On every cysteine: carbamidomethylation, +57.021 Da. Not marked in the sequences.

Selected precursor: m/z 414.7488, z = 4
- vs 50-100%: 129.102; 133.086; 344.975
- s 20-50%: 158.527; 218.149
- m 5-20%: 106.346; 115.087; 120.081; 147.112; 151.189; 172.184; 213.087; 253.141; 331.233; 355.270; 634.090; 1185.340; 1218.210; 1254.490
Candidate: KILPDPKFGSELLAK - highly likely
Molecular formula: C78H130N18O21
Theoretical neutral mass: 1654.9658 Da
Precursor mass error: +0.2 ppm
Matched intensity: 39%
Source protein: Small ribosomal subunit protein uS7 (rpsG, P66607)
Position in protein: 11-25
Precursor neutral mass: 1654.966 Da
Fragment annotation: 120.081: F immonium; 129.102: y1-H2O; 147.112: y1; 218.149: y2; 331.233: y3; 355.270: b3

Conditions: Derived from Escherichia coli. The study asks which proteins localize E. coli mRNAs to the cell poles. Polar transcripts tagged with MS2 binding sites, or an untagged binding-site control, were expressed in a minicell-producing strain. Proteins bound to MS2-GFP were pulled down from purified minicells with anti-GFP and identified by LC-MS/MS. Experimental condition: strain: chi1488 (minicell-producing); material: minicells (cell poles); extract: anti-GFP pull-down of MS2-GFP-bound RNA, on-bead tryptic digest. The digestion used trypsin. The experiment used Q Exactive Plus as its mass spectrometer. Fragment peaks have been charge-reduced to 1+ wherever their charge could be determined.